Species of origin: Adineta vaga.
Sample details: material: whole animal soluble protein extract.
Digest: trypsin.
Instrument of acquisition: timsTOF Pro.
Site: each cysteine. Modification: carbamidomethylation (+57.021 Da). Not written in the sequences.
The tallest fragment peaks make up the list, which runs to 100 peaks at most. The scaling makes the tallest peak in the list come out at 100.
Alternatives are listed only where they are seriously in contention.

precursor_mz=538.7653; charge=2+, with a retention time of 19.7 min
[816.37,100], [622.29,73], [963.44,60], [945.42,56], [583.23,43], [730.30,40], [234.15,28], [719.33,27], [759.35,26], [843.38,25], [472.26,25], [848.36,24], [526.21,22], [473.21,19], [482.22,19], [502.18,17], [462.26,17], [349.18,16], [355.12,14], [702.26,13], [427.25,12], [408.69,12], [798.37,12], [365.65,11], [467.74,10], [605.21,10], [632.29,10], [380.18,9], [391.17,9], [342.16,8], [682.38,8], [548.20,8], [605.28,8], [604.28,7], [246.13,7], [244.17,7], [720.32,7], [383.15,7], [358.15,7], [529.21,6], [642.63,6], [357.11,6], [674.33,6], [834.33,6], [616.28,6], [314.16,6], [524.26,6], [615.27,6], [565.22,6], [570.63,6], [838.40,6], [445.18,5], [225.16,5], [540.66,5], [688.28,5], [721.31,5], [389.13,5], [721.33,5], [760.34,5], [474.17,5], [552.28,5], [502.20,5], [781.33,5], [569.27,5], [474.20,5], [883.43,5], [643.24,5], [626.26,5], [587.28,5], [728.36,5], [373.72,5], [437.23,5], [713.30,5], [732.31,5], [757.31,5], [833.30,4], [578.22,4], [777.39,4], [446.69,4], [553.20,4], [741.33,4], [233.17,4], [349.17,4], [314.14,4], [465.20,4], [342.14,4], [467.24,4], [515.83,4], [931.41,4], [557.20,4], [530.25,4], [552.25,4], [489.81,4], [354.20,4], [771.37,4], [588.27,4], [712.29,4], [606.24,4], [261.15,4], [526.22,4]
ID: IFGHCLDSK (secure)
PTMs: only the fixed ones; Elemental formula: C47H73N13O14S; Calculated monoisotopic mass: 1075.5121 Da; Explained intensity: 50%
Matched peaks:
234.15	y2+
349.18	y3+
462.26	y4+
622.29	y5+
759.35	y6+
380.18	y6++
816.37	y7+
408.69	y7++
963.44	y8+
482.22	y8++
615.27	b5+
728.36	b6+
843.38	b7+
604.28	y5-H2O+
741.33	y6-H2O+
798.37	y7-H2O+
945.42	y8-H2O+
473.21	y8-H2O++
437.23	b4-H2O+
530.25	parent-NH3++
342.16	int. FGH
355.12	int. GHC
502.18	int. FGHC
526.21	int. HCLD
Likely also present: MPESCPMPK, charge 2, m/z 538.74; its peaks: y2+ 244.17, b4+ 445.18, y4+ 472.26, b5+ 605.21, y5+ 632.29, b6+ 702.26, y6+ 719.33, b7+ 833.30, y7+ 848.36